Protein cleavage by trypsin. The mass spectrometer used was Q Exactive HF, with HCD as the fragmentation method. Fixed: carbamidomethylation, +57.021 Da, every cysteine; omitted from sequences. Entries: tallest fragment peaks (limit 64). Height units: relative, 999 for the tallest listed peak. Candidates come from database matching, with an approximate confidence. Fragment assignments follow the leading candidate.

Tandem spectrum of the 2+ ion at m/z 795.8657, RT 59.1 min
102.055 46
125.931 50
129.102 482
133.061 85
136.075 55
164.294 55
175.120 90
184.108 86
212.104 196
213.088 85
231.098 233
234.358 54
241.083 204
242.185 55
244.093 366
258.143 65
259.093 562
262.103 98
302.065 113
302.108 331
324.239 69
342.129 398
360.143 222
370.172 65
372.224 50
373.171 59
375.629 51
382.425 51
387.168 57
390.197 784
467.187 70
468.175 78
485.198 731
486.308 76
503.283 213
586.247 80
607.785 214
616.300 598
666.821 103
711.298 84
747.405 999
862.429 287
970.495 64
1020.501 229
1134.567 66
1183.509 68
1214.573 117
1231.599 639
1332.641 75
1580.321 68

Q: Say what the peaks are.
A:
133.061 y(1) +N
262.103 y(2) +E
390.197 y(3) +K
503.283 y(4) +L
747.405 y(6) +PF
862.429 y(7) +D
1020.501 y(9) +GT
1231.599 y(11) +PN
616.300 y(11)(2+)
1332.641 y(12) +T
666.821 y(12)(2+)
259.093 b(2) +EE
360.143 b(3) +T
244.093 y(2)-H2O
373.171 y(3)-NH3
1214.573 y(11)-NH3
607.785 y(11)-NH3(2+)
241.083 b(2)-H2O
342.129 b(3)-H2O
711.298 b(7)-H2O
102.055 a(1)
231.098 a(2)
184.108 int. PN-CO
212.104 int. PN
213.088 int. DP
242.185 int. LK
258.143 int. KE
370.172 int. TPNG
485.198 int. PNGTD
486.308 int. PFLK

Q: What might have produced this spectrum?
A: {"EETPNGTDPFLKEN": 0.99}